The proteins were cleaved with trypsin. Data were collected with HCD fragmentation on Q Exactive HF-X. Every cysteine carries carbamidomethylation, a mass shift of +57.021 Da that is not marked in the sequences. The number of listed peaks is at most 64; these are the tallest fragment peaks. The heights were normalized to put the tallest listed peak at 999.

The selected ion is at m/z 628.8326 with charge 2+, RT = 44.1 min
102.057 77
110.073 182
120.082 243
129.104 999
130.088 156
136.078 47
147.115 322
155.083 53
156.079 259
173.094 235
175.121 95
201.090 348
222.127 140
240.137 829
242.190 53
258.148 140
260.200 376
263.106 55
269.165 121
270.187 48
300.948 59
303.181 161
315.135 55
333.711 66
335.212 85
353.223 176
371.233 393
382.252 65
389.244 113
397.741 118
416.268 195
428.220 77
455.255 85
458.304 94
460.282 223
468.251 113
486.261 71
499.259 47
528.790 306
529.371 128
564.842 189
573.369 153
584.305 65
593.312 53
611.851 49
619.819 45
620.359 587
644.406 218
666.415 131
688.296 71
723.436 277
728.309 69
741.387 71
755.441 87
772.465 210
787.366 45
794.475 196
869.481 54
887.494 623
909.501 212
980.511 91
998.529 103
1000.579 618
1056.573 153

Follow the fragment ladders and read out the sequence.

Precursor neutral mass is 1255.651 Da (m/z 628.8326, charge state 2+).

The y ions, taken from the C-terminus, build up from water plus a proton (19.018):
y1 175.121: +156.103 = R
y 303.181: +128.060 = a gap consistent with Q, or A + G
y 416.268: +113.087 = L/I
y 666.415: +250.147 = a gap consistent with H + L/I
y 723.436: +57.021 = G
y 794.475: +71.039 = A
y 909.501: +115.026 = D
y 1056.573: +147.072 = F
Gap between the last y ion and the whole peptide (MH+): 200.08 = a gap consistent with A + E

With a proton (1.007) as the starting point, the b ladder from the N-terminus reads:
b2 201.090: +200.083 = a gap consistent with A + E
b 728.309: +527.219 = an unresolved gap

The complement of y 666.415 lies 137.06 from b 728.309: H
The complement of y 416.268 lies 113.09 from b 728.309: L/I

Together the steps give <200.083>FDAGHLL<128.060>R, with each open stretch written as its mass. Each L may be isoleucine.

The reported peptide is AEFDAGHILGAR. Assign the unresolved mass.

200.083 = AE (calculated 200.080)
128.060 = GA (calculated 128.059)
Calculated mass 1255.631 Da; observed 1255.651 Da.

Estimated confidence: confident
Ion assignments:
* 175.121 = y1
* 303.181 = y3
* 416.268 = y4
* 666.415 = y6
* 333.711 = y6 2+
* 723.436 = y7
* 794.475 = y8
* 397.741 = y8 2+
* 909.501 = y9
* 455.255 = y9 2+
* 1056.573 = y10
* 528.790 = y10 2+
* 593.312 = y11 2+
* 201.090 = b2
* 728.309 = b7
* 584.305 = y11-H2O 2+
* 173.094 = a2
* 102.057 = immonium E
* 110.073 = immonium H
* 120.082 = immonium F